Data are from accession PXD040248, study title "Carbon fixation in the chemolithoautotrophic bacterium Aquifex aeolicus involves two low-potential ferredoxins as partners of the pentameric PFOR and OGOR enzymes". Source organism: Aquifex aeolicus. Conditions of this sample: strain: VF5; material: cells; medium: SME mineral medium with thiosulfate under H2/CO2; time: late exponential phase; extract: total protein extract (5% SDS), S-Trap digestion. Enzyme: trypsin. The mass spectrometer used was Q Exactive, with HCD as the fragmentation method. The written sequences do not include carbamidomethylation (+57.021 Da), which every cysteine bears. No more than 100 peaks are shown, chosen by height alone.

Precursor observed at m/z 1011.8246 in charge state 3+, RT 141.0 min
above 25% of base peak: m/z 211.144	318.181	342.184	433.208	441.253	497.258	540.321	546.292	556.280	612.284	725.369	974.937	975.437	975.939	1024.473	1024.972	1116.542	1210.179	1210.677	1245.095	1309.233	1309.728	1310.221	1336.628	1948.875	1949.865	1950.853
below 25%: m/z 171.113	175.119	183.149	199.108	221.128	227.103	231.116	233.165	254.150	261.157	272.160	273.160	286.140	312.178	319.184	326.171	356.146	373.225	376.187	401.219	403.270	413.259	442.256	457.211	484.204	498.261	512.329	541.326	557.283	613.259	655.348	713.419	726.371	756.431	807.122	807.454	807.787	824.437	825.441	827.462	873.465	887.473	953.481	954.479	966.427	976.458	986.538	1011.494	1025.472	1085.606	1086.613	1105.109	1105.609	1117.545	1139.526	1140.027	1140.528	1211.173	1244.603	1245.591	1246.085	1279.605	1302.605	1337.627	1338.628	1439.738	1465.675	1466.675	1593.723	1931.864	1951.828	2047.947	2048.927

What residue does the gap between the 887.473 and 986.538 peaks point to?
The gap comes to 99.065. The residue that fits is valine (V), residue mass 99.068.

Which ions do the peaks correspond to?
175.119	y1 +R
312.178	y2 +H
497.258	y4 +GQ
612.284	y5 +D
725.369	y6 +I
824.437	y7 +V
953.481	y8 +E
1116.542	y9 +Y
1279.605	y10 +Y
1336.628	y11 +G
1465.675	y12 +E
1593.723	y13 +Q
1948.875	y16 +PEE
974.937	y16++
2047.947	y17 +V
1024.473	y17++
1139.526	y19++ +MV
1244.603	y21++ +PI
171.113	b2 +LG
318.181	b3 +F
546.292	b5 +ID
756.431	b7 +PI
887.473	b8 +M
986.538	b9 +V
1085.606	b10 +V
966.427	y16-NH3++
413.259	b4-H2O
183.149	int PI-CO
199.108	int PE-CO
211.144	int PI
227.103	int PE
231.116	int MV
286.140	int IDG
326.171	int IDP
342.184	int PIM
356.146	int PEE
376.187	int FID
433.208	int GFID
441.253	int PIMV
457.211	int DPIM
484.204	int PEEQ
540.321	int PIMVV
319.184	b3 13C
442.256	int PIMV 13C
498.261	y4 13C
541.326	int PIMVV 13C
726.371	y6 13C
825.441	y7 13C
954.479	y8 13C
975.437	y16++ 13C
975.939	y16++ 13C2
1024.972	y17++ 13C
1025.472	y17++ 13C2
1086.613	b10 13C
1117.545	y9 13C
1140.027	y19++ 13C
1140.528	y19++ 13C2
1245.095	y21++ 13C
1245.591	y21++ 13C2
1246.085	y21++ 13C3
1337.627	y11 13C
1338.628	y11 13C2
1466.675	y12 13C
1949.865	y16 13C
1950.853	y16 13C2

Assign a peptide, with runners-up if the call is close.
LGFIDPIMVVPEEQEGYYEVIDGQHR
Confidence in the match: almost certain, 99%
Other candidates: none found

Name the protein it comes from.
sulfiredoxin (aq_499, O66789), residues 51 to 76.

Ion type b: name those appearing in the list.
b2, b3, b5, b7, b8, b9 and b10.

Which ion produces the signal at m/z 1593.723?
You are looking at y13 at m/z 1593.723, which corresponds to the last 13 residues (QEGYYEVIDGQHR), charge 1+.